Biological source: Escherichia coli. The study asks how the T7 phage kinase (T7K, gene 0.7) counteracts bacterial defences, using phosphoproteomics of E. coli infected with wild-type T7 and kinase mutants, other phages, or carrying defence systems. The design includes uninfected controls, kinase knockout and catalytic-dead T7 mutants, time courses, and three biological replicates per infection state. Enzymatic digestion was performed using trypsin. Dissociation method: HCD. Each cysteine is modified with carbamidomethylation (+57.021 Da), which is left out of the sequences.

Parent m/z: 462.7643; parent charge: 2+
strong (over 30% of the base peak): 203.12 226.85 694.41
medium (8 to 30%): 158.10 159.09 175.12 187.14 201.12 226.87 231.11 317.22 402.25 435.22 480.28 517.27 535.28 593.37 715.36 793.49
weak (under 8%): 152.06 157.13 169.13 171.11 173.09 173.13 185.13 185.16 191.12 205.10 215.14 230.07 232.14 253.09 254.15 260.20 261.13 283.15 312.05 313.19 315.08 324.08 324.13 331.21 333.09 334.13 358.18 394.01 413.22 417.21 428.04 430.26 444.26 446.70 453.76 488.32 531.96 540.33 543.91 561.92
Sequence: MVTLYGIK
How sure: 99%
Formula: C43H73N9O11S
Monoisotopic mass: 923.5150 Da
Share of listed intensity explained: 49%
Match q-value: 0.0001
Neutral mass: 923.514 Da
Residues the ladder does not order: I7-K8
Ion assignments: int. GI = 171.11, int. VT-CO = 173.13, int. TL-CO = 187.14, int. VT = 201.12, a(2)+ = 203.12, int. TL = 215.14, b(2)+ = 231.11, y(2)+ = 260.20, y(3)+ = 317.22, int. TLYG = 435.22, parent-H2O++ = 453.76, y(4)+ = 480.28, y(5)+ = 593.37, y(6)+ = 694.41, y(7)+ = 793.49